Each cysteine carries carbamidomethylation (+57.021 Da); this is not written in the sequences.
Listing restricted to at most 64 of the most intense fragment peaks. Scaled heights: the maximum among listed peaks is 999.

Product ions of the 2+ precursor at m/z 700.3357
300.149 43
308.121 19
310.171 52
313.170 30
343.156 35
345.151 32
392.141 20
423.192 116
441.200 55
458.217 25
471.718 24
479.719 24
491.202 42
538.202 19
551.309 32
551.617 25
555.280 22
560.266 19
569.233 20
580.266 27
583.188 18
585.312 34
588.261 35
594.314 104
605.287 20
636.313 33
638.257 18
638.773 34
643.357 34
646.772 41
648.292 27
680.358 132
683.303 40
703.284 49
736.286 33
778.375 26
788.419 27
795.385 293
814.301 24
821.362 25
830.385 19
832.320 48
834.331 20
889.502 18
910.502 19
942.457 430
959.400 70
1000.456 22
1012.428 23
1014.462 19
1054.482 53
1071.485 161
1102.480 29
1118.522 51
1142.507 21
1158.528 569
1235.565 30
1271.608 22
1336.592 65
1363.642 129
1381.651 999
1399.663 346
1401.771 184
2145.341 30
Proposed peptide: QLSEFDEQLYK
Confidence: near certain, 99%
Also possible: none
Modified residues: none; Formula: C63H94N14O22; Calculated monoisotopic mass: 1398.6667 Da; Intensity explained: 49%; Cleavages seen: 8 of 10; Organism: Periconia digitata; Peptide ends: one end was not made by the enzyme; Order not shown by the fragments: Q8-L9, Y10-K11
Fragment ions:
y2 310.171
internal-EFD 392.141
b4-NH3 441.200
b4 458.217
y4 551.309
b5-NH3 588.261
b5 605.287
y10²⁺ 636.313
y5 680.358
b6-NH3 703.284
y6-NH3 778.375
y6 795.385
b7-NH3 832.320
y7 942.457
b8-H2O 959.400
y8-NH3 1054.482
y8 1071.485
y9 1158.528
b10-H2O 1235.565
y10 1271.608
prec 1399.663

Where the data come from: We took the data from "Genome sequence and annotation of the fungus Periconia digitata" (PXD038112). Species of origin: Periconia digitata. Experimental condition: strain: Y3 (CNCM I-4278); material: mycelium. Protease for the digest: trypsin. Which instrument? timsTOF Pro.